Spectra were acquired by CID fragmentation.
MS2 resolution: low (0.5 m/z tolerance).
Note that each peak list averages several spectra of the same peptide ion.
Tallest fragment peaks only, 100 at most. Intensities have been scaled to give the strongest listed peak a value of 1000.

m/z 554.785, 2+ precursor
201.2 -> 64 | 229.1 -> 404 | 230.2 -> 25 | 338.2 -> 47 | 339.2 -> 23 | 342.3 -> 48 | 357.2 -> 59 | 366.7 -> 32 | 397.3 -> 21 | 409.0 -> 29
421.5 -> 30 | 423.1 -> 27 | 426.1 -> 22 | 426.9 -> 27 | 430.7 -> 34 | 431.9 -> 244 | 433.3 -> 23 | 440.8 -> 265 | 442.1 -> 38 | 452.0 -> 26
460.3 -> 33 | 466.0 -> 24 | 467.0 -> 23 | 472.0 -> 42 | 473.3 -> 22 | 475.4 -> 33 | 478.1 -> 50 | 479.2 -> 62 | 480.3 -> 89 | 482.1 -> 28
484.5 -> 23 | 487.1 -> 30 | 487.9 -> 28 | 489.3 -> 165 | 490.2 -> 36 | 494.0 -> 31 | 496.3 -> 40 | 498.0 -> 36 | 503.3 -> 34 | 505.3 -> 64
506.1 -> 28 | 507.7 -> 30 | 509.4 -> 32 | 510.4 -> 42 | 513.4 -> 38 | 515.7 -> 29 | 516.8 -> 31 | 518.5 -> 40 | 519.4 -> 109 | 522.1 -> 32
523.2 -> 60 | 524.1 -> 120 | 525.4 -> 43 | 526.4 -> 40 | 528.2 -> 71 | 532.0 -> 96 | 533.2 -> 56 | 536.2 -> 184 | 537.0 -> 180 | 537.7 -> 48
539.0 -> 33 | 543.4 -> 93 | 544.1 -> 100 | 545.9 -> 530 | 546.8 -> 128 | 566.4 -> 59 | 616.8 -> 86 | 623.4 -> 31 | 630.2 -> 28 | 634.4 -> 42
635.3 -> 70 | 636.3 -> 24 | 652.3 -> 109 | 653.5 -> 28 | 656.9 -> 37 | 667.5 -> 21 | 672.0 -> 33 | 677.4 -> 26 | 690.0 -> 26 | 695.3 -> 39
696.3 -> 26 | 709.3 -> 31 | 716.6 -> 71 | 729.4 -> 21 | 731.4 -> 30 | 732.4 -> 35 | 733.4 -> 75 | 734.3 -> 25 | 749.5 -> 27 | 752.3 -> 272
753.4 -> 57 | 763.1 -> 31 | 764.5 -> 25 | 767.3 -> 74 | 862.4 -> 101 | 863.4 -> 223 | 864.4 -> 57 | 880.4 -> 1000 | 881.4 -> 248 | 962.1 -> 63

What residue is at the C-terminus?
Leucine or isoleucine, written L/I.

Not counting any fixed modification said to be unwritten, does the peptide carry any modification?
None to report.

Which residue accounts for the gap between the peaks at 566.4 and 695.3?
A residue mass of 129.0, that of glutamate (E), matches the observed gap of 128.9.

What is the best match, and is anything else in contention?
* VEQGESHLPL (99%)

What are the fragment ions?
y2 or b2 (229.1) | y3 (342.3) | b3 (357.2) | y8-18^2+ or b8-18^2+ (431.9) | y8^2+ or b8^2+ (440.8) | y4 (479.2) | b9^2+ (489.3) | precursor-18^2+ (545.9) | y5 (566.4) | b6 (630.2) | y6 (695.3) | y7 (752.3) | y7 isotope (753.4) | b7 (767.3) | b8-18 or y8-18 (862.4) | b8-17 or y8-17 (863.4) | y8 (880.4) | y8 isotope (881.4)

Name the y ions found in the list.
y3, y4, y5, y6, y7 and y8.

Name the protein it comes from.
Probable ADP-ribosylation factor-binding protein C1F3.05 (SPAC1F3.05, Q10410), residues 501 to 510.

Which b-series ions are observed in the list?
b3, b6, b7 and b9.

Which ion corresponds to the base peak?
The peak at m/z 880.4 is assigned to y8, which represents the last 8 residues (QGESHLPL), charge 1+.